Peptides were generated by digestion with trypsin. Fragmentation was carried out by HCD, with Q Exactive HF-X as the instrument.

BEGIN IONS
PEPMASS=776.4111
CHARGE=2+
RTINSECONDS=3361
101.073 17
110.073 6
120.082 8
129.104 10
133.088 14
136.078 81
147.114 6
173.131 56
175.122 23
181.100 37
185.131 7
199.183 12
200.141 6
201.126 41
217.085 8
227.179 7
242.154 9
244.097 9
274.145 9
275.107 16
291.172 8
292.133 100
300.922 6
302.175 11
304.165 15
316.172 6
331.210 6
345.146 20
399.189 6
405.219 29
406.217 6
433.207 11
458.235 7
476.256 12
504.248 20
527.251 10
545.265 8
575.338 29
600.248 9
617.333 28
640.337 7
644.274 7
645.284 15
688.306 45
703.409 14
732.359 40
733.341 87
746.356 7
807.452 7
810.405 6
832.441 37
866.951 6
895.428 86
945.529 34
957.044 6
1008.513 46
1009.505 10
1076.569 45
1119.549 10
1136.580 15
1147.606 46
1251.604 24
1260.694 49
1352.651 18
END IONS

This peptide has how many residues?
A total of 13 residues.

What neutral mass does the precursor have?
In daltons, 1550.808, from (m/z − 1.00728) × 2.

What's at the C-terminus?
Arginine, symbol R.

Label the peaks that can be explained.
y1 +R at 175.12, y3 +GV at 331.21, y5 +PF at 575.34, y7 +EQ at 832.44, y8 +I at 945.53, y9 +M at 1076.57, y10 +A at 1147.61, y11 +L at 1260.69, b2 +YQ at 292.13, b3 +L at 405.22, b4 +A at 476.26, b2-NH3 at 275.11, int LAM at 316.17, imm. Q at 101.07, imm. F at 120.08, imm. Y at 136.08

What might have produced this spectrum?
1) YQLAMIEQPFGVR, 0.99
Likely also present: SLTDQLYDLAEER, charge 2, m/z 776.89; its peaks: b2 at 201.13, b3 at 302.18, y2 at 304.17, y3 at 433.21, y4 at 504.25, b5 at 545.27, y5 at 617.33, y6 at 732.36, y7 at 895.43, y8 at 1008.51, y9 at 1136.58, y10 at 1251.60, y11 at 1352.65